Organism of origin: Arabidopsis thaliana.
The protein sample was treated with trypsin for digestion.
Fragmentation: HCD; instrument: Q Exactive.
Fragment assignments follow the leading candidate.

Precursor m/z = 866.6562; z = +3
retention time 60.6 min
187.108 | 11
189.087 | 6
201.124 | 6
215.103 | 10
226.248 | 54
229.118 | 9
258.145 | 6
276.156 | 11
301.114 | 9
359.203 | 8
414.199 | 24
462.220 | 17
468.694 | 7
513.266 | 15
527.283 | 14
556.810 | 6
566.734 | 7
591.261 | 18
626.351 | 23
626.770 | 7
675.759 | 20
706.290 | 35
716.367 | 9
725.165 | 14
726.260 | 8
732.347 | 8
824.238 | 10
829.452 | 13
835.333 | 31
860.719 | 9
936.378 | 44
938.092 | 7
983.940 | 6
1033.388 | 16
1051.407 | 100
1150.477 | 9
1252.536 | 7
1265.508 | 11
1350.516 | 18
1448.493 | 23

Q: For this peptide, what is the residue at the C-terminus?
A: Lysine (K).

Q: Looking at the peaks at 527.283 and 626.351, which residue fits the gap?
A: A difference of 99.068 is observed; it matches valine (V), residue mass 99.068.

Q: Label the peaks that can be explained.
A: y2 at 276.156 | y4 at 462.220 | y5 at 591.261 | y6 at 706.290 | y7 at 835.333 | y8 at 936.378 | y8^2+ at 468.694 | y9 at 1051.407 | y10 at 1150.477 | y11 at 1265.508 | b2 at 229.118 | b4 at 414.199 | b5 at 527.283 | b6 at 626.351 | b12 at 1448.493 | y9-H2O at 1033.388 | y10-H2O^2+ at 566.734 | b12-H3PO4 at 1350.516 | a2 at 201.124 | a3 at 258.145 | internal-DV-CO at 187.108 | internal-DV at 215.103 | internal-DGQ at 301.114

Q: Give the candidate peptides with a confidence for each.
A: IDGQIVT(ph)DS(ph)DEDVDTEDEGEEK
Conf.: 99%
Other possibilities: none